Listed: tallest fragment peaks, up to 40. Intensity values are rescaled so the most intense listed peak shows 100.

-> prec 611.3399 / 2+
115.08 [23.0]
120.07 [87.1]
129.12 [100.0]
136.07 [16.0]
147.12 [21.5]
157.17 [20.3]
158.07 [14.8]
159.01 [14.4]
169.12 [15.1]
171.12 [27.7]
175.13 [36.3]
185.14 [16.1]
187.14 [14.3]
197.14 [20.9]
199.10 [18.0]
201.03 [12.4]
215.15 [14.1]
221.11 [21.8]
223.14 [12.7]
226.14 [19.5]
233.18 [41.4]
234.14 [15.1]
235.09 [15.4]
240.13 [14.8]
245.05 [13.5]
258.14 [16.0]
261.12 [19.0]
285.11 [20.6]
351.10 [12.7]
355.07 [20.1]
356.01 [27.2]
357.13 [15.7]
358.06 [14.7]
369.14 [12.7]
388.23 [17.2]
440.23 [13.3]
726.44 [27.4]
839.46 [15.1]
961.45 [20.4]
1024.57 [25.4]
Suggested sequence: FIDELTDKLK
Reliability: very likely, 90%
Modified residues: none
Formula: C56H92N12O18
Calculated monoisotopic mass: 1220.6653 Da
Backbone bonds with an ion: 3 of 9
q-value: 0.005
Protein: Phosphoadenosine 5'-phosphosulfate reductase (cysH, Q8X7U3)
Protein positions: 89-98
Precursor neutral mass: 1220.665 Da
Annotation: y1-H2O (129.12), a2 (233.18), y1 (147.12), y8 (961.45), b2 (261.12), y3 (388.23)

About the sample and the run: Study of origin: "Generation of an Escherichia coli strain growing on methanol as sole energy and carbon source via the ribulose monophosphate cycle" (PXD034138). The sample was prepared from Escherichia coli. The study compares the proteome of an ancestral methanol-dependent Escherichia coli strain (BW25113 ΔfrmA ΔtpiA expressing mdh, hps and phi) grown on methanol plus pyruvate with that of an evolved synthetic methylotroph grown on methanol alone. Five biological replicate cultures per strain were harvested at mid-exponential phase and analysed by label-free proteomics. Conditions of this sample: material: cells. Proteolytic enzyme: trypsin. The measurements were made on Orbitrap Fusion Lumos. Low-resolution MS/MS; allow 0.5 m/z on fragment masses.